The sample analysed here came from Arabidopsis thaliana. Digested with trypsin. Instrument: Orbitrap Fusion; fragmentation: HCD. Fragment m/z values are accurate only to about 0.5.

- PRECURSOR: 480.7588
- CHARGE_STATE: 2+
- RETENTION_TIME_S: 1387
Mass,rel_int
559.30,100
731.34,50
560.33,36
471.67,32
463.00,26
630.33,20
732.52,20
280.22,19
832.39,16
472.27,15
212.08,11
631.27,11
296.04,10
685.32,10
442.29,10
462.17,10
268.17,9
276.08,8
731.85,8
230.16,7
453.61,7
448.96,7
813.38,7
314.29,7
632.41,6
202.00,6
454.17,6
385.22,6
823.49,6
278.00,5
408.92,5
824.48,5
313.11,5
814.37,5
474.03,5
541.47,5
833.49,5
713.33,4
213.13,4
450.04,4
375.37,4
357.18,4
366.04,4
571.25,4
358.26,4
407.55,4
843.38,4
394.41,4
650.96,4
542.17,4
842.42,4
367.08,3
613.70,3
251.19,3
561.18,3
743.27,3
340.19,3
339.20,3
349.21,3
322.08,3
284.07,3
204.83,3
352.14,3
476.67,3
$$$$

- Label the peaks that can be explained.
  a2: 202.00
b2-18: 212.08
b2: 230.16
y2: 276.08
y5^2: 280.22
b3-18: 313.11
b4-17: 385.22
y4: 462.17
parent-18^2: 471.67
y5: 559.30
y5 M+1: 560.33
y6: 630.33
y6 M+1: 631.27
b7: 685.32
y7-18: 713.33
y7: 731.34
y8: 832.39
y8 M+1: 833.49

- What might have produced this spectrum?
  QTTAPSVTR
P(correct): 0.99
Other candidates: none found